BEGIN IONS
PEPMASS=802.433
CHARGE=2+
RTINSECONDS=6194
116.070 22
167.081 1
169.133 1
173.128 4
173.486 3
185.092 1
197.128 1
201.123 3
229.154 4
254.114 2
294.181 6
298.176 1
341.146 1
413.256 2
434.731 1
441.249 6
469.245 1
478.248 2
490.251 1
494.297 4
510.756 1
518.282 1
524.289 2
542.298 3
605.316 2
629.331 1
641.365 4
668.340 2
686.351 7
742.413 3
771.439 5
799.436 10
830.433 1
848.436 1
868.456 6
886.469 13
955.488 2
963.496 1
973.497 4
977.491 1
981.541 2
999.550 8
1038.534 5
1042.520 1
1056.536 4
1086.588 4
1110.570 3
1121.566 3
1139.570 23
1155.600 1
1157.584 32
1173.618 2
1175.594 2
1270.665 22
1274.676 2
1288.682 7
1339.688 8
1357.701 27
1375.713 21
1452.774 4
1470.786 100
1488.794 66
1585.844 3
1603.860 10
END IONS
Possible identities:
#1 SLPPVFTSGLSSTTLP | high
Modified residues: none
Calculated mass: 1602.8505 Da
Intensity explained: 68%
Bonds covered: 11 of 15
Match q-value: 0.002
From protein: Zinc finger protein PLAGL2 (PLAGL2, Q9UPG8)
Position in protein: 474-489
Annotated peaks: y1 at 116.070 | int. PV-CO at 169.133 | a2 at 173.128 | int. PV at 197.128 | b2 at 201.123 | y2 at 229.154 | int. PPV at 294.181 | b3 at 298.176 | int. PPVF at 441.249 | b5 at 494.297 | y5 at 518.282 | int. PPVFT at 542.298 | y6 at 605.316 | int. PPVFTS at 629.331 | b6 at 641.365 | b7 at 742.413 | b9-H2O at 868.456 | b9 at 886.469 | y10 at 963.496 | b10-H2O at 981.541 | b10 at 999.550 | b11 at 1086.588 | y11 at 1110.570 | b12-H2O at 1155.600 | b12 at 1173.618 | y13-H2O at 1288.682 | b14-H2O at 1357.701 | b14 at 1375.713 | b15-H2O at 1470.786 | b15 at 1488.794 | p at 1603.860

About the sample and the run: Derived from Homo sapiens. Recorded for this sample: run type: fraction series; strain: SK-N-MC expressing HLA-A*02:01; material: cells; health: Ewing sarcoma; treatment: untreated; extract: HLA class I peptides (bb7.2 immunoprecipitation); fraction: 4. Data were acquired on peptides that had not been treated with a protease. Tandem mass spectra were obtained on Orbitrap Fusion.